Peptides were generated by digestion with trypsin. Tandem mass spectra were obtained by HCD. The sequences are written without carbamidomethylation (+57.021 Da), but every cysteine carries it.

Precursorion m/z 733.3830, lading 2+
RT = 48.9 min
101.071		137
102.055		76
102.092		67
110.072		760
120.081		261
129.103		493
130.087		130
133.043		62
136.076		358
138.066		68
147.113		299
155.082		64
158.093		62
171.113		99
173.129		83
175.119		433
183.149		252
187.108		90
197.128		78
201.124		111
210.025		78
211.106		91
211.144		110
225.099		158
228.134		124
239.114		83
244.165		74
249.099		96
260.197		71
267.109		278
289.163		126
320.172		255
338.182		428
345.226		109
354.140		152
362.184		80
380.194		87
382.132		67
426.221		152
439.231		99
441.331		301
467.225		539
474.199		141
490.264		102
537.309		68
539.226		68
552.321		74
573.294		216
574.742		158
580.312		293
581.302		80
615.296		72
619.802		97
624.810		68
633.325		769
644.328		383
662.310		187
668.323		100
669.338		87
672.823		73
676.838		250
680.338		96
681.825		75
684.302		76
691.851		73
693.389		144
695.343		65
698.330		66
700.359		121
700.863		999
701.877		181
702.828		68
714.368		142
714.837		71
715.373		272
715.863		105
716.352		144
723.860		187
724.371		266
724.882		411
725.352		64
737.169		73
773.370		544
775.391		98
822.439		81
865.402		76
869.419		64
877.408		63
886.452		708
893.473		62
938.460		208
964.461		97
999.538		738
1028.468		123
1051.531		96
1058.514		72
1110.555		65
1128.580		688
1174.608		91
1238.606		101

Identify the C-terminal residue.
Arginine (R)

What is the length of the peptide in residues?
It has 12 residues.

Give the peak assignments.
y1 +R (175.12); y2 +N (289.16); y3 +H (426.22); y4 +F (573.29); y5 +A (644.33); y6 +E (773.37); y7 +L (886.45); y8 +L (999.54); y9 +E (1128.58); y10 2+ +H (633.33); y11 2+ +S (676.84); b2 +LS (201.12); b3 +H (338.18); b4 +E (467.23); b5 +L (580.31); b6 +L (693.39); b7 +E (822.44); b8 +A (893.47); y1-NH3 (158.09); y7-NH3 (869.42); y10-NH3 2+ (624.81); y11-NH3 2+ (668.32); b3-H2O (320.17); a2 (173.13); a4 (439.23); prec-H2O 2+ (724.37); internal SH (225.10); internal HE-CO (239.11); internal HE-H2O (249.10); internal HE (267.11); internal SHE (354.14); internal HEL-H2O (362.18); internal HEL (380.19); immonium E (102.06); immonium H (110.07); immonium F (120.08)

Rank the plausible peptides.
LSHELLEAFHNR - 99%

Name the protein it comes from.
Small ribosomal subunit protein uS7m (Mrps7, Q80X85), residues 205 to 216.

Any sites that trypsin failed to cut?
Missed cleavages: none.

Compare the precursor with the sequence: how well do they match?
Calculation gives m/z 733.3810, hence an error of +2.8 ppm.

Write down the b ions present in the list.
b2, b3, b4, b5, b6, b7 and b8.